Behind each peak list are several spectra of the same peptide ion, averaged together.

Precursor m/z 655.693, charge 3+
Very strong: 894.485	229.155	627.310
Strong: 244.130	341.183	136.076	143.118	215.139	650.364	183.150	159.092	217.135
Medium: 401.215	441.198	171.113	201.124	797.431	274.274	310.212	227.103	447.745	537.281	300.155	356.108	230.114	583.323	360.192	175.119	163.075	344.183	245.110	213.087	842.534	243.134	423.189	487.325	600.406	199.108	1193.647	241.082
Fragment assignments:
175.119: y1+ +R
537.281: y4+ +TNF
650.364: y5+ +I
797.431: y6+ +F
894.485: y7+ +P
447.745: y7++
1193.647: y9+ +WL
171.113: b2+ +GL
300.155: b3+ +E
143.118: a2+
310.212: int PLV
136.076: imm(Y)
159.092: imm(W)
Ranking:
1. GLEYPLVWLPFITNFR (99%)
Modifications: none | Share of listed intensity explained: 37% | Bond coverage: 8 of 15 | Taxon: Escherichia coli

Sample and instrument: The sample is from Escherichia coli. Fragmentation used: HCD.